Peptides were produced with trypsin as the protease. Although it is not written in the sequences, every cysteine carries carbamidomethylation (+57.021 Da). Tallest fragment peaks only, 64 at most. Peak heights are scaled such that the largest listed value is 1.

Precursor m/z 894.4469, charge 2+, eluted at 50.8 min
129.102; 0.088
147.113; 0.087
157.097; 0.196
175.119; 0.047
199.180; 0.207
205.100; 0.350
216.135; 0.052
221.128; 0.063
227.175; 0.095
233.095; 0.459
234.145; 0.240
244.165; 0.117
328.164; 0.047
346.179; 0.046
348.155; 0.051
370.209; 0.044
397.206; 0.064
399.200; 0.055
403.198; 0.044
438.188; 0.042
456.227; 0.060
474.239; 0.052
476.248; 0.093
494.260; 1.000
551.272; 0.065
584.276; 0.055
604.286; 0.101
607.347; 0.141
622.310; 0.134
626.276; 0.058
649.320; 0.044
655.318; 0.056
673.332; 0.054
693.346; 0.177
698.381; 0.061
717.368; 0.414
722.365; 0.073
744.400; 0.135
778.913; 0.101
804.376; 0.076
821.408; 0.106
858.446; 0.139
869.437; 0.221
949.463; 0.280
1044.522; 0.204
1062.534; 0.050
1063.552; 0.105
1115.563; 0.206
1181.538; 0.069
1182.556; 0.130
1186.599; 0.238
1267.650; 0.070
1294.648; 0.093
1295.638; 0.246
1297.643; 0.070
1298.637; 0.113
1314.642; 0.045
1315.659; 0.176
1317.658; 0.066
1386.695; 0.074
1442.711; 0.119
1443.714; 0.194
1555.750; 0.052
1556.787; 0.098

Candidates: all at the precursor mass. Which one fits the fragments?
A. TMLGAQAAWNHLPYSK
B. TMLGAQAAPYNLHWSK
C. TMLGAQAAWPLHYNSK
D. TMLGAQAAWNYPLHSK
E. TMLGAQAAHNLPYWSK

Option A.

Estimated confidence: 99%
Fragment ions:
- 129.10: y1-H2O
- 147.11: y1
- 205.10: a2
- 216.14: y2-H2O
- 233.10: b2
- 234.15: y2
- 328.16: b3-H2O
- 346.18: b3
- 348.16: PYS internal
- 370.21: LGAQ internal
- 397.21: y3
- 403.20: b4
- 438.19: WNH internal
- 456.23: b5-H2O
- 474.24: b5
- 476.25: y4-H2O
- 494.26: y4
- 551.27: WNHL internal
- 584.28: b6-H2O
- 607.35: y5
- 649.32: y11-NH3++
- 655.32: b7-H2O
- 673.33: b7
- 693.35: y12++
- 744.40: y6
- 821.41: b15++
- 858.45: y7
- 1044.52: y8
- 1115.56: y9
- 1181.54: b11
- 1186.60: y10
- 1294.65: b12
- 1297.64: y11-NH3
- 1314.64: y11
- 1442.71: y13
- 1443.71: y13 13C